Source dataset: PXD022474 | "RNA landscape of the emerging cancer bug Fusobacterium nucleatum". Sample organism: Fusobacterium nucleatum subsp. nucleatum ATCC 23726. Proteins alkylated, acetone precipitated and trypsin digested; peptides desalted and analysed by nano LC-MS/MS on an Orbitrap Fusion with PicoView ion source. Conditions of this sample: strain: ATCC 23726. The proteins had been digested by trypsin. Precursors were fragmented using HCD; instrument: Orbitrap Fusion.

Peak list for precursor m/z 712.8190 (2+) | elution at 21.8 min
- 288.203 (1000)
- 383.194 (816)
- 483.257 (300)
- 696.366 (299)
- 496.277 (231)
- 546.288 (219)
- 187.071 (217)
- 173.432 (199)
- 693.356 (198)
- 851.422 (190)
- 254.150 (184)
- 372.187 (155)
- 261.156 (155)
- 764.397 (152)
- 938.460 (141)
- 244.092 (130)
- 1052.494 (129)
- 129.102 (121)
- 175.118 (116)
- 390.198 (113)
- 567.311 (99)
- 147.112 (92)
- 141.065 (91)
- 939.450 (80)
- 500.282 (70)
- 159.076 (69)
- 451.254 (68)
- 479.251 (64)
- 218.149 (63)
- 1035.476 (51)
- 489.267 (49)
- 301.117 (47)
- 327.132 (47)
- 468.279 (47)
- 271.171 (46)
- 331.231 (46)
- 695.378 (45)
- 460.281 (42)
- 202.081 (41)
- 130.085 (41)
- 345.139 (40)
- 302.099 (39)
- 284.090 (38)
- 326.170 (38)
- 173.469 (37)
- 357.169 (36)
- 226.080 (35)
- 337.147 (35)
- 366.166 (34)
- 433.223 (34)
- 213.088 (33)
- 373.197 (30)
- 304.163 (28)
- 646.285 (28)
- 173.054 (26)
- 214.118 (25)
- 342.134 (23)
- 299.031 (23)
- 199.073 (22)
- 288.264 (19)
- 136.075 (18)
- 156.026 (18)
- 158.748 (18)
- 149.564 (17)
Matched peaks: y1-H2O (129.102); y1-NH3 (130.085); y1 (147.112); a2 (159.076); b2 (187.071); b3-H2O (226.080); b3 (244.092); y2 (261.156); int DGE-H2O (284.090); int GEN (301.117); int DGE (302.099); int FGV (304.163); y3-H2O (372.187); y3 (390.198); y4 (489.267); y5 (546.288); y6 (693.356); y7 (764.397); y8 (851.422); y9 (938.460); y10-NH3 (1035.476); y10 (1052.494)
Sequences that fit:
1) ADGENSSAFGVENK 99%
Chemical formula: C58H89N17O25 | Precursor error: +1.3 ppm | Bond coverage: 12 of 13 | Protein: Hep/Hag repeat protein (HMPREF0397_1721, D5RET6) | Residues: 228-241 | Taxon: Fusobacterium nucleatum | Precursor neutral mass: 1423.623 Da